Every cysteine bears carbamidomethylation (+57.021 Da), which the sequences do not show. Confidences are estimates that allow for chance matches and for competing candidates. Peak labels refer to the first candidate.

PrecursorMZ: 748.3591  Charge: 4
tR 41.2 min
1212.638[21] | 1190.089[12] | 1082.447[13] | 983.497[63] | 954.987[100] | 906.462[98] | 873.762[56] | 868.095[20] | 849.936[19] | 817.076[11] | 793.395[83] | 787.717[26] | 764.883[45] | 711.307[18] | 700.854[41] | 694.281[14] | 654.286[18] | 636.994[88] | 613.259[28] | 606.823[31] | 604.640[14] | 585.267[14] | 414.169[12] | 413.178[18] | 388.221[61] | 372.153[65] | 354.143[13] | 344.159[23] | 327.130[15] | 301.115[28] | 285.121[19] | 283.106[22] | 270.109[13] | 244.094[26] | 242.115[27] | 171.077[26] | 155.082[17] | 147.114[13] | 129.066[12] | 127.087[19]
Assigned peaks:
y1 +K 147.11
y4 +P(ox)GA 388.22
y13 1212.64
y13^2 606.82
y15^2 +GM 700.85
y16^2 +Q 764.88
y18^2 +GL 849.94
y19^2 +P(ox) 906.46
y19^3 604.64
y20^2 +P 954.99
y20^3 636.99
y21^2 +G 983.50
y25^3 793.40
y26^3 +A 817.08
y28^3 +P(ox)G 873.76
b3 +GDA 244.09
b4 +G 301.12
b5 +A 372.15
b8 +P(ox)GA 613.26
b13 1082.45
b4-18 283.11
b5-18 354.14
a5 344.16
a8 585.27
internal GP-28 127.09
internal AG 129.07
internal GP 155.08
internal P(ox)G 171.08
internal GAP(ox) 242.12
internal P(ox)GN 285.12
internal P(ox)GNQ 413.18
First choice: GDAGAP(ox)GAP(ox)GNQGPP(ox)GLQGMP(ox)GERGAAGLP(ox)GAK
Conf.: 40%
Observed mass: 2989.407 Da

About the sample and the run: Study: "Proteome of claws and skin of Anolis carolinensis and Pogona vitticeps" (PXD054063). Organisms in this study: Anolis carolinensis and Pogona vitticeps. Sample details: material: back skin. Cleaved with trypsin. MS instrument: Orbitrap Exploris 480 | fragmentation: HCD.